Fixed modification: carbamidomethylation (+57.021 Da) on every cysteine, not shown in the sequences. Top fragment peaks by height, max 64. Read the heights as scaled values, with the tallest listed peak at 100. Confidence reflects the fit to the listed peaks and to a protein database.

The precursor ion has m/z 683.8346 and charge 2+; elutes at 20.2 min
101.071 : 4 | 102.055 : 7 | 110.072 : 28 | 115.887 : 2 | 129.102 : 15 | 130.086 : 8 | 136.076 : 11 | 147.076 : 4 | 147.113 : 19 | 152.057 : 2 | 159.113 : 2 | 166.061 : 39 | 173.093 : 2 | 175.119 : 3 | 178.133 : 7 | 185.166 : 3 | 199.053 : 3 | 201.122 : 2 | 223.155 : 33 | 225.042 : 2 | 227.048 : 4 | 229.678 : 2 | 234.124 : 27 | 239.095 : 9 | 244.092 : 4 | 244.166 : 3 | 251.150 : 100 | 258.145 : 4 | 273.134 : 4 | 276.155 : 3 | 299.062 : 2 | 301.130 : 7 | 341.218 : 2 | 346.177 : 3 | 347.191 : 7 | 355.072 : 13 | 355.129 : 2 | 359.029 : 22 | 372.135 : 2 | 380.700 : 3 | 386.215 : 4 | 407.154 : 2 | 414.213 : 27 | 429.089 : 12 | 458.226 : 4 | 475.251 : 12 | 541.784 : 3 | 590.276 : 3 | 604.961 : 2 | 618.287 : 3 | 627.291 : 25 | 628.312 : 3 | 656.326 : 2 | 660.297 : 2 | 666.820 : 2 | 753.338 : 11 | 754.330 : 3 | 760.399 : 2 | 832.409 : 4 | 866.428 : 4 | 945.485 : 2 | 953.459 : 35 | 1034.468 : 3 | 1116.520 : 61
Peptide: LHYSLYDQAEK - 99%
Modifications: none
Theoretical neutral mass: 1365.6565 Da
Mass error: -1.3 ppm
Intensity explained: 69%
Bond coverage: 10 of 10
Protein's organism: Homo sapiens
Precursor neutral mass: 1365.655 Da
Residues the ladder does not order: none
Peak identities: 147.11 [y_1], 276.16 [y_2], 347.19 [y_3], 475.25 [y_4], 590.28 [y_5], 753.34 [y_6], 866.43 [y_7], 953.46 [y_8], 1116.52 [y_9], 627.29 [y_10++], 251.15 [b_2], 414.21 [b_3], 129.10 [y_1-H2O], 130.09 [y_1-NH3], 258.15 [y_2-H2O], 458.23 [y_4-NH3], 618.29 [y_10-H2O++], 223.16 [a_2], 386.22 [a_3], 201.12 [internal SL], 244.09 [internal DQ], 273.13 [internal HY-CO], 301.13 [internal HY], 407.15 [internal YDQ], 101.07 [immonium Q], 102.06 [immonium E], 110.07 [immonium H], 136.08 [immonium Y]

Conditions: Organism(s): Homo sapiens. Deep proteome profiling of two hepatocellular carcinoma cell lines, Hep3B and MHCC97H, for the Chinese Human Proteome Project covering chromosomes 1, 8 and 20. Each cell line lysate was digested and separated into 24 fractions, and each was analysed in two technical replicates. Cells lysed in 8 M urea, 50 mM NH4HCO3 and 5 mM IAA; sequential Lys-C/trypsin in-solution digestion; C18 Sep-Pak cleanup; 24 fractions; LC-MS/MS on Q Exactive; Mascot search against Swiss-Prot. Peptides were fragmented with HCD.